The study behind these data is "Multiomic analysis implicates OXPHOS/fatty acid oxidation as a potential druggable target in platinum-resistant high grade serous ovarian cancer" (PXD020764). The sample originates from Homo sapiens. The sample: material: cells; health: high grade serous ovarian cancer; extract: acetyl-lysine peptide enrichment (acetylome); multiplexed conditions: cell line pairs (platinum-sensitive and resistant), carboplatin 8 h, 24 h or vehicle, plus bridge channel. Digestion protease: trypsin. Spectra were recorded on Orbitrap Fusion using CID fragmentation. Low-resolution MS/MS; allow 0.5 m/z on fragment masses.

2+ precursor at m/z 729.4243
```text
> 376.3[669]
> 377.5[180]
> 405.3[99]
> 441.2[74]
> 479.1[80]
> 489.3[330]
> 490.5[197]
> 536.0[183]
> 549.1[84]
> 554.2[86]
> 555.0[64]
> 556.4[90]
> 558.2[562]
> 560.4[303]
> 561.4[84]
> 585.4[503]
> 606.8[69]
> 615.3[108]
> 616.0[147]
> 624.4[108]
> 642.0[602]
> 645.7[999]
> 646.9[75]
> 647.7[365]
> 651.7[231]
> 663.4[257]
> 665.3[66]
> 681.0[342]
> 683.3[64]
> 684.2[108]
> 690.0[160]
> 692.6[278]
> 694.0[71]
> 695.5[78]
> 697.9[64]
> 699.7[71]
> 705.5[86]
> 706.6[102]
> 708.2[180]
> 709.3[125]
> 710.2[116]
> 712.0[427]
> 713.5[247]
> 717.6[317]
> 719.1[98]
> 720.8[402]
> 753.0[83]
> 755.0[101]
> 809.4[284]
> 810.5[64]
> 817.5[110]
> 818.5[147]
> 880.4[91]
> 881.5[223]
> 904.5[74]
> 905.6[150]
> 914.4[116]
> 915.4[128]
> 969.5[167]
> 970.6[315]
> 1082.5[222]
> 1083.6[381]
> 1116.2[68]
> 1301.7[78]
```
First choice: (+42.01)-SVDPLSSK(+42.01)ALK(+229.16)
Est. probability: 99%
Alternative assignments: none
Modified residues: acetylation on the N-terminus, acetylation on K8 and a TMT 6/10/11-plex tag on K11; Elemental formula: C62[13C]4H113N14[15N]O21; Calculated monoisotopic mass: 1456.8340 Da; Precursor mass error: +0.0 ppm; Intensity explained: 31%; Bond coverage: 8 of 10; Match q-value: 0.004; Protein: Transcription factor MafF (MAFF, Q9ULX9); Protein positions: 2-12
What each peak is: 376.3 -> y1 | 377.5 -> y1 13C | 441.2 -> b4 | 489.3 -> y2 | 554.2 -> b5 | 558.2 -> y8++ | 560.4 -> y3 | 561.4 -> y3 13C | 615.3 -> y9++ | 713.5 -> y4-NH3 | 720.8 -> parent-H2O++ | 817.5 -> y5 | 880.4 -> b8-H2O | 881.5 -> b8-NH3 | 904.5 -> y6 | 969.5 -> b9 | 1082.5 -> b10